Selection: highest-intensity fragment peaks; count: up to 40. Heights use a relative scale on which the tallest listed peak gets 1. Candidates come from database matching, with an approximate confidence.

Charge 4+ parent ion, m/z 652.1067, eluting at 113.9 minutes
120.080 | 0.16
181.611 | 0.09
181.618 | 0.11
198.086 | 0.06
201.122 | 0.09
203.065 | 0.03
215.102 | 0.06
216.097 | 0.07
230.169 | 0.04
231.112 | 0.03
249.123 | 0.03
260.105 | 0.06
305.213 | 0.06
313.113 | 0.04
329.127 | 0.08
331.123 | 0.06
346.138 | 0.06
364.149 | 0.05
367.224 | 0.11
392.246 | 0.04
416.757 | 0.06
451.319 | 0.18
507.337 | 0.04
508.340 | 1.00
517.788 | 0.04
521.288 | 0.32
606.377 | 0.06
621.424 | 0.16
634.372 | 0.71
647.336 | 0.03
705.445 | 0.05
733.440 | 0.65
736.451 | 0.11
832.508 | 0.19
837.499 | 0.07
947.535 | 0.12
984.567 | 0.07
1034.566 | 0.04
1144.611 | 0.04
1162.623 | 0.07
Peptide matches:
1. [TMTpro]-SELVVDSQMQSIFTDIGK[TMTpro] (prob. 99%)
Matched intensity: 89% | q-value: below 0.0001 | Protein: Nuclear pore complex protein Nup160 (NUP160, Q12769) | Protein's organism: Homo sapiens | Observed mass: 2604.398 Da | Order not fixed by the main ion series: M9-I12
Peak labels: F immonium at 120.080 | internal SQ-H2O at 198.086 | internal SI at 201.122 | internal DS at 203.065 | internal VD at 215.102 | internal SQ at 216.097 | internal FT-H2O at 231.112 | internal FT at 249.123 | internal QM at 260.105 | cleaved tag at 305.213 | internal DSQ-H2O at 313.113 | internal DSQ at 331.123 | internal FTD-H2O at 346.138 | internal FTD at 364.149 | b1 at 392.246 | y1 at 451.319 | y2 at 508.340 | b2 at 521.288 | a3 at 606.377 | y3 at 621.424 | b3 at 634.372 | a4 at 705.445 | b4 at 733.440 | y4 at 736.451 | b5 at 832.508 | y5 at 837.499 | b6 at 947.535 | y6 at 984.567 | b7 at 1034.566 | b8-H2O at 1144.611 | b8 at 1162.623

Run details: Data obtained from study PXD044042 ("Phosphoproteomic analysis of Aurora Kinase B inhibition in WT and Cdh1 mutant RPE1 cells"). Sample source (organism): Homo sapiens. Sample details: strain: RPE1; material: cells; tmt mix: wild type and Cdh1 mutant, barasertib and untreated. Proteins were digested with trypsin. Tandem mass spectra were obtained on Orbitrap Eclipse by means of HCD fragmentation.